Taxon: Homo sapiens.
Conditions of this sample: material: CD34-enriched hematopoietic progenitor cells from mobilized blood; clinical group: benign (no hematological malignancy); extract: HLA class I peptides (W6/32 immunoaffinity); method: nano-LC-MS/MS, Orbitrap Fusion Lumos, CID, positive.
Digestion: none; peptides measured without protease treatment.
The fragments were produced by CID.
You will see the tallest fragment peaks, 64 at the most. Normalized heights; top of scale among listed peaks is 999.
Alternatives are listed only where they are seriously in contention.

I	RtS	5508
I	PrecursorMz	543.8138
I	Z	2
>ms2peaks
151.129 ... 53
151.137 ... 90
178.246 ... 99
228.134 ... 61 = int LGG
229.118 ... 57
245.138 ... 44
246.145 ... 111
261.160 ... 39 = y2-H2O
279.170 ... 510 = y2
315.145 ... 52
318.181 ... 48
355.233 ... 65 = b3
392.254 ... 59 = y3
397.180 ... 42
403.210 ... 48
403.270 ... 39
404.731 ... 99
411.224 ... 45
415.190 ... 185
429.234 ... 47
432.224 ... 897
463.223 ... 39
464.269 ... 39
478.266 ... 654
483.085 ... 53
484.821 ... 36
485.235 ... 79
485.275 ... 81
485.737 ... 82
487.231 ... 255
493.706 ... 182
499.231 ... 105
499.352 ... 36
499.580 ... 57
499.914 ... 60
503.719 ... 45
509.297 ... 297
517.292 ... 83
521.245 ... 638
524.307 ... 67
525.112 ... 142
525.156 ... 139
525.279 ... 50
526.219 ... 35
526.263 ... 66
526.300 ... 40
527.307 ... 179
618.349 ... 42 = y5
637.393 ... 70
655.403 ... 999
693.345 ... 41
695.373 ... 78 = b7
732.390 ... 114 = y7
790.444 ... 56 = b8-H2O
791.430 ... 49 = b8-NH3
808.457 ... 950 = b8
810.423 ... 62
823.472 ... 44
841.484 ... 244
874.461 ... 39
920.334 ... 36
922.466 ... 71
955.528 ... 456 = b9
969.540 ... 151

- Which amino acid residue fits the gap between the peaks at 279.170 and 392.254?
  Observed 113.084, residue mass 113.084, matched to leucine or isoleucine (L/I).

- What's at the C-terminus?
  The residue is leucine or isoleucine (L/I).

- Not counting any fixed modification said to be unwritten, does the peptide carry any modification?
  No reportable modification.

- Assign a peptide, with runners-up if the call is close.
  QLLGGPEIFL (high, 95%)
Likely interfering peptide: VLSELLWQV, charge 2, m/z 543.81; its peaks: y2 at 246.145 | b4 at 429.234 | y3 at 432.224 | b6 at 655.403 | b7 at 841.484 | y7 at 874.461 | b8 at 969.540